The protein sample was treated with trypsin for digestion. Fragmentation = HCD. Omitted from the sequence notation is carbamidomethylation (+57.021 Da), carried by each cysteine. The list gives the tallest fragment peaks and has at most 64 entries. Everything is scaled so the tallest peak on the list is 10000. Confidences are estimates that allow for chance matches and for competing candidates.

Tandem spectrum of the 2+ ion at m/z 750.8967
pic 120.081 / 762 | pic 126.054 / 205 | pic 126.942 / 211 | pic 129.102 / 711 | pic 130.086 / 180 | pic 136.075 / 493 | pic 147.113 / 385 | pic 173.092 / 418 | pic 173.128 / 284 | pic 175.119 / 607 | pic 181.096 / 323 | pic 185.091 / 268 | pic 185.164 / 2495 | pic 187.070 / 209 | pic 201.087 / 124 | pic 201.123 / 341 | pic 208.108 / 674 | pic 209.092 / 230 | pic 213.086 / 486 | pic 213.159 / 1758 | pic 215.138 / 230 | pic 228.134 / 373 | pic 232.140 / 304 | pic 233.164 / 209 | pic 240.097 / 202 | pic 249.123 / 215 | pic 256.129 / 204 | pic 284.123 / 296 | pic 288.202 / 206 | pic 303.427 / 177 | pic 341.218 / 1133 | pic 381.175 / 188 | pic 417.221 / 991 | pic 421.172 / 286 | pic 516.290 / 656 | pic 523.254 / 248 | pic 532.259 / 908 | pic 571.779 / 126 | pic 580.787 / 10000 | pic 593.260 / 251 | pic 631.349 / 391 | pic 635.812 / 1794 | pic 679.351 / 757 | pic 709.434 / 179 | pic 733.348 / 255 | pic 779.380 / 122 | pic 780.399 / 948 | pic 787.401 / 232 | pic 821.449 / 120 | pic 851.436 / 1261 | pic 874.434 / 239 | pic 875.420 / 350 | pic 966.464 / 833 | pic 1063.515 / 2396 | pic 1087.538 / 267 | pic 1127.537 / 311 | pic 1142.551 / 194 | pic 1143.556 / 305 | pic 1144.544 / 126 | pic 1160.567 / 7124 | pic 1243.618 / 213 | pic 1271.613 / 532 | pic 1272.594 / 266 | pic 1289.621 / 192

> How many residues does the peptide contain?
Number of residues: 14.

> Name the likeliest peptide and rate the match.
LVQPPDATYVGQGR - high, 99%

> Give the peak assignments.
- 136.075: Imm-Y
- 173.092: internal AT
- 175.119: y1
- 185.091: internal PD-CO
- 185.164: a2
- 187.070: internal DA
- 213.086: internal PD
- 213.159: b2
- 228.134: internal VQ
- 232.140: y2
- 284.123: internal PDA
- 341.218: b3
- 381.175: internal PPDA
- 417.221: y4
- 516.290: y5
- 523.254: y10-H2O++
- 532.259: y10++
- 571.779: y11-H2O++
- 580.787: y11++
- 635.812: y12-H2O++
- 679.351: y6
- 780.399: y7
- 851.436: y8
- 966.464: y9
- 1063.515: y10
- 1142.551: y11-H2O
- 1160.567: y11

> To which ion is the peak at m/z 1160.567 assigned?
m/z 1160.567 is labelled y11, which refers to the last 11 residues (PPDATYVGQGR), charge 1+.

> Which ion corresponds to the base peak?
m/z 580.787 corresponds to y11++, i.e. the last 11 residues (PPDATYVGQGR), charge 2+.